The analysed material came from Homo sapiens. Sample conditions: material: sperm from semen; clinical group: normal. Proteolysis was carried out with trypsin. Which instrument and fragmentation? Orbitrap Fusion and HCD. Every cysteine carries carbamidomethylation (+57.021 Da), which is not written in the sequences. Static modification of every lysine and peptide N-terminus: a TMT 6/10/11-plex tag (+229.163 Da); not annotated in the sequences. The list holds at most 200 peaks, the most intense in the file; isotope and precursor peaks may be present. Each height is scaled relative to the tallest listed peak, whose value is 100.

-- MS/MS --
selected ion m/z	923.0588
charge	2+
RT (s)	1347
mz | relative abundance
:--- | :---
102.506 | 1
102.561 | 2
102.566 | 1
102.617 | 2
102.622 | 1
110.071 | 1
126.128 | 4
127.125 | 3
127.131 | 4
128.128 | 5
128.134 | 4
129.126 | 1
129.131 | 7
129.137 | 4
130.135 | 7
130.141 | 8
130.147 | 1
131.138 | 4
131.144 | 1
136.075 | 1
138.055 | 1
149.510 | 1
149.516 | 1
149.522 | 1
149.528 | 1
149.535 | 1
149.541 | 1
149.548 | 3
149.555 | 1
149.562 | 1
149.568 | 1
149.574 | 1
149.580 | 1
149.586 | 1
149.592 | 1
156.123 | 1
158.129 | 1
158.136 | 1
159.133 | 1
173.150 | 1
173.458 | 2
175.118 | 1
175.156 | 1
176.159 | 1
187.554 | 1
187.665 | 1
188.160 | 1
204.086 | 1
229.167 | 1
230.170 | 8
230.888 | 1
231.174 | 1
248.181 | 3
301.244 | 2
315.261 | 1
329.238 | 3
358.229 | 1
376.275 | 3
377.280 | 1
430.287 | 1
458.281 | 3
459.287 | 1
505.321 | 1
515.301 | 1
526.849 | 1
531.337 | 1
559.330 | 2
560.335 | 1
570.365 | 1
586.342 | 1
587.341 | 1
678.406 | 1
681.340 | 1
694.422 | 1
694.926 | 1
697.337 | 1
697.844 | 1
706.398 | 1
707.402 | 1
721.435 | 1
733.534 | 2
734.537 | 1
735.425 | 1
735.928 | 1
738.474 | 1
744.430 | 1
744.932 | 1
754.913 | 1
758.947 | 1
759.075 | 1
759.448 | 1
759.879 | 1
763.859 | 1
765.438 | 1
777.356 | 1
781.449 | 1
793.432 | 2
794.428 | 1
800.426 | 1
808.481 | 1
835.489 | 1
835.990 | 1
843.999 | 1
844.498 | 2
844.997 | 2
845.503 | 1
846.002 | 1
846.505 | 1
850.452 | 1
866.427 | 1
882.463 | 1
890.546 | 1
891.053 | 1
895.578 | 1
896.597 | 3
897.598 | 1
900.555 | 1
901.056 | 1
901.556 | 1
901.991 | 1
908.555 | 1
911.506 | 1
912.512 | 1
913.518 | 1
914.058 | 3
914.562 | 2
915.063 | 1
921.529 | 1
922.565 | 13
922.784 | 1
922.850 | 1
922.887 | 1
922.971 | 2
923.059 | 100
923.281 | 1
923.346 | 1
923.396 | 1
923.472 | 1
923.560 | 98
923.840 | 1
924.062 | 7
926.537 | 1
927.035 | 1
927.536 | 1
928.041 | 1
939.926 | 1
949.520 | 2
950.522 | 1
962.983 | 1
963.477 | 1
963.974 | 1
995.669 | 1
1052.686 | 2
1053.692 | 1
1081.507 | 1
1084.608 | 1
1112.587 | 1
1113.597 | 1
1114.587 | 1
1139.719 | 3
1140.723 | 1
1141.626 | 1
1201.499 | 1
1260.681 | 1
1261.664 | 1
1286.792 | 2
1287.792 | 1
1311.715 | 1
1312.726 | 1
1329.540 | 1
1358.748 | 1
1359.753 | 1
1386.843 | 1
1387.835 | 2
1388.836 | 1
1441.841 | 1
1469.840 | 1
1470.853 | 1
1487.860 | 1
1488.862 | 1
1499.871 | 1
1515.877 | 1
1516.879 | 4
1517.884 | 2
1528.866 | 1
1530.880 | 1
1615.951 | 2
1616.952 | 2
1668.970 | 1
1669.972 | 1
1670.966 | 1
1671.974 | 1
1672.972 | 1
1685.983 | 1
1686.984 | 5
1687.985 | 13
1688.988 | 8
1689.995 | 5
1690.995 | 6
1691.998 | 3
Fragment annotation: 376.275: y1 | 733.534: y2 | 896.597: y3 | 995.669: y4 | 1052.686: y5 | 526.849: y5++ | 1139.719: y6 | 570.365: y6++ | 1286.792: y7 | 1387.835: y8 | 694.422: y8++ | 1516.879: y9 | 758.947: y9++ | 329.238: b1 | 458.281: b2 | 559.330: b3 | 706.398: b4 | 793.432: b5 | 850.452: b6 | 949.520: b7 | 1112.587: b8 | 1469.840: b9 | 735.425: b9++ | 301.244: a1 | 430.287: a2 | 531.337: a3 | 678.406: a4 | 765.438: a5 | 921.529: a7 | 1441.841: a9 | 914.058: prec-H2O++ | 923.059: prec++ | 136.075: imm. Y | 230.170: intact tag | 126.128: tag reporter | 127.125: tag reporter | 127.131: tag reporter | 128.128: tag reporter | 128.134: tag reporter | 129.126: tag reporter | 129.131: tag reporter | 129.137: tag reporter | 130.135: tag reporter | 130.141: tag reporter | 130.147: tag reporter | 131.138: tag reporter | 131.144: tag reporter | 231.174: intact tag isotope | 377.280: y1 isotope | 459.287: b2 isotope | 560.335: b3 isotope | 694.926: y8++ isotope | 707.402: b4 isotope | 734.537: y2 isotope | 735.928: b9++ isotope | 759.448: y9++ isotope | 794.428: b5 isotope | 897.598: y3 isotope | 914.562: prec-H2O++ isotope | 915.063: prec-H2O++ 2nd isotope | 950.522: b7 isotope | 1053.692: y5 isotope | 1113.597: b8 isotope | 1140.723: y6 isotope | 1287.792: y7 isotope | 1388.836: y8 isotope | 1470.853: b9 isotope | 1517.884: y9 isotope
Shortlist:
1) VETFSGVYKK, 99%
Mods: only the fixed ones
Calculated mass: 1844.1016 Da
Mass error: +0.8 ppm
Share of listed intensity explained: 49%
Cleavages seen: 9 of 9
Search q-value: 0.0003
Protein: Small ribosomal subunit protein eS7 (RPS7, P62081)
Precursor neutral mass: 1844.103 Da
Residues the ladder does not order: none